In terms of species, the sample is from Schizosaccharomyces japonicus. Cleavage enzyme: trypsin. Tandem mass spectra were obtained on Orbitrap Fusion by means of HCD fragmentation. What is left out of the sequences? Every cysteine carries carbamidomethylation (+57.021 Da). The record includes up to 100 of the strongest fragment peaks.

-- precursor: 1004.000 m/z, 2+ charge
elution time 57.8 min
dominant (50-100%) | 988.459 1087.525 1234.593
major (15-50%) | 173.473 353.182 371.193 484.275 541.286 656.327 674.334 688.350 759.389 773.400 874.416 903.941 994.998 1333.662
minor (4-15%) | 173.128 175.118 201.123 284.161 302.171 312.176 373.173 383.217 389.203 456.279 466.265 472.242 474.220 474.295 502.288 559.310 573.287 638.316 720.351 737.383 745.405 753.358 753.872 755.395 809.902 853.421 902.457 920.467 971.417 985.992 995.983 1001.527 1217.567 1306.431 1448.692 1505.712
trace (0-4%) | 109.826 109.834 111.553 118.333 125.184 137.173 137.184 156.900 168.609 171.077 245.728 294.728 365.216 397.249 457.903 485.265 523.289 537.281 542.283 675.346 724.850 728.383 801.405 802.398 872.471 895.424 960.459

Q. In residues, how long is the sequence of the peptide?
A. 19 residues in total.

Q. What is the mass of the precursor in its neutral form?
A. 2005.985 Da; that is (m/z − 1.00728) times 2.

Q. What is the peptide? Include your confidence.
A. SLTSLGDVFVNDAFGTAHR
ID confidence: very strong, 99%
Alternative assignments: none in contention

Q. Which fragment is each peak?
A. 1234.593 is y11, 988.459 is y9, 1087.525 is y10, 759.389 is y7, 541.286 is y5, 874.416 is y8, 1333.662 is y12, 371.193 is b4-H2O, 688.350 is y6, 903.941 is y17 2+, 484.275 is b5-H2O, 674.334 is b7, 994.998 is prec-H2O 2+, 656.327 is b7-H2O, 773.400 is b8, 853.421 is y16 2+, 755.395 is b8-H2O, 201.123 is b2, 1505.712 is y14, 753.358 is y14 2+, 809.902 is y15 2+, 383.217 is y3, 920.467 is b9, 175.118 is y1, 902.457 is b9-H2O, 502.288 is b5, 1448.692 is y13, 373.173 is SLGD internal, 312.176 is y2, 474.295 is a5, 389.203 is b4, 302.171 is b3, 1217.567 is y11-NH3, 559.310 is b6, 284.161 is b3-H2O, 173.128 is a2, 745.405 is a8, 1001.527 is b10-H2O, 724.850 is y13 2+, 895.424 is y17-NH3 2+

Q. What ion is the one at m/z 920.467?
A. What appears at m/z 920.467 is b9, namely the first 9 residues (SLTSLGDVF), charge 1+.

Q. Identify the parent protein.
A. Phosphoglycerate kinase (pgk1, B6K4U7), residues 151 to 169.